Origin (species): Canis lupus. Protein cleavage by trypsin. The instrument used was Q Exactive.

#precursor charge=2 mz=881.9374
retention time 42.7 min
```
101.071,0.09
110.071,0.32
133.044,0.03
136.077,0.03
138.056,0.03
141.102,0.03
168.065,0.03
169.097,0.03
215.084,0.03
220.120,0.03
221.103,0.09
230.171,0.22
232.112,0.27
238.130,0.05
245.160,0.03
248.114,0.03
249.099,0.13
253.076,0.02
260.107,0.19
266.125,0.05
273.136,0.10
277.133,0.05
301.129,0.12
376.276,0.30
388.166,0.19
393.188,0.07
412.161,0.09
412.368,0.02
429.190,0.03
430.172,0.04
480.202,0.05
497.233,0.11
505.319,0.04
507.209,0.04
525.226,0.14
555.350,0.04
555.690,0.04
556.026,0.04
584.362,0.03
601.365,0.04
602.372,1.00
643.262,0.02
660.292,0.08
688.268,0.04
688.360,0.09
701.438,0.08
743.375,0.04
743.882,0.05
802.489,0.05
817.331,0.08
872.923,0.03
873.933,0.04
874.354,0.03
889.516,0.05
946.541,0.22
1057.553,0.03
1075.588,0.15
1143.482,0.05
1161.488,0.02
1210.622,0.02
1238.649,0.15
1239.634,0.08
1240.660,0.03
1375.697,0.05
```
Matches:
  C(+57.02)VQHYEGSTVPEK(+229.16) (99%)
PTMs: carbamidomethylation on C1 and a TMT 6/10/11-plex tag on K13
Theoretical neutral mass: 1761.8559 Da
Error: +2.5 ppm
Intensity explained: 79%
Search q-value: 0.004
Measured neutral mass: 1761.860 Da
Stretches of unproven order: C1-V2
Marked peaks:
mz,ion
101.07,Q immonium
110.07,H immonium
133.04,a1+
136.08,Y immonium
230.17,tag ion
232.11,a2+
238.13,int. QH-CO
260.11,b2+
266.13,int. QH
273.14,int. HY-CO
301.13,int. HY
376.28,y1+
388.17,b3+
412.16,int. HYE-H2O
429.19,int. QHY
430.17,int. HYE
497.23,a4+
505.32,y2+
507.21,b4-H2O+
525.23,b4+
584.36,y3-H2O+
602.37,y3+
688.36,y10++
701.44,y4+
743.38,y11-H2O++
743.88,y11-H2O++ isotope
802.49,y5+
817.33,b6+
872.92,parent-H2O++
874.35,b7+
889.52,y6+
946.54,y7+
1075.59,y8+
1143.48,b10-H2O+
1238.65,y9+
1375.70,y10+